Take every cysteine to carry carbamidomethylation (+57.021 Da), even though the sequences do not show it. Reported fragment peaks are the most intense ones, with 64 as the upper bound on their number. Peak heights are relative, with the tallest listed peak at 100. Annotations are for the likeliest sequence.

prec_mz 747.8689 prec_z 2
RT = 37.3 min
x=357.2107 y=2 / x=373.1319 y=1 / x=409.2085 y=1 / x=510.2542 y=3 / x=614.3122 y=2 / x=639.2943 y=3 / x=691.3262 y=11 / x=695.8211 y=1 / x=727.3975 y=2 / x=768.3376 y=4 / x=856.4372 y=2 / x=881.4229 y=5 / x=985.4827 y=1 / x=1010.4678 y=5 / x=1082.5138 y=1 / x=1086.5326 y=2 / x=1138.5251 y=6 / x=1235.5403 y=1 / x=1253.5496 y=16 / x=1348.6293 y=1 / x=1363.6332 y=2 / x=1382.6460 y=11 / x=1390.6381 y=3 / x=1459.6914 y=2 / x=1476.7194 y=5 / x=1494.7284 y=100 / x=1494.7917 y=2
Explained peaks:
| m/z | ion |
|---|---|
| 409.2085 | y3 |
| 510.2542 | y4 |
| 639.2943 | y5 |
| 768.3376 | y6 |
| 881.4229 | y7 |
| 1010.4678 | y8 |
| 1138.5251 | y10 |
| 1253.5496 | y11 |
| 691.3262 | y12^2+ |
| 357.2107 | b3 |
| 614.3122 | b6 |
| 727.3975 | b7 |
| 856.4372 | b8 |
| 985.4827 | b9 |
| 1086.5326 | b10 |
| 1348.6293 | b12 |
| 1235.5403 | y11-H2O |
| 1363.6332 | y12-H2O |
| 1494.7284 | precursor |
| 373.1319 | internal-DGAE |
Peptide: LKDGAELEETFDK
Probability: 99%
Formula: C65H103N15O25 | Monoisotopic mass: 1493.7250 Da | Error: -1.1 ppm | Matched intensity: 87% | Measured neutral mass: 1493.723 Da

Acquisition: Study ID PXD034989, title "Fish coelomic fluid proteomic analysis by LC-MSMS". The protease here was trypsin. Measurements were performed with timsTOF Pro as the instrument.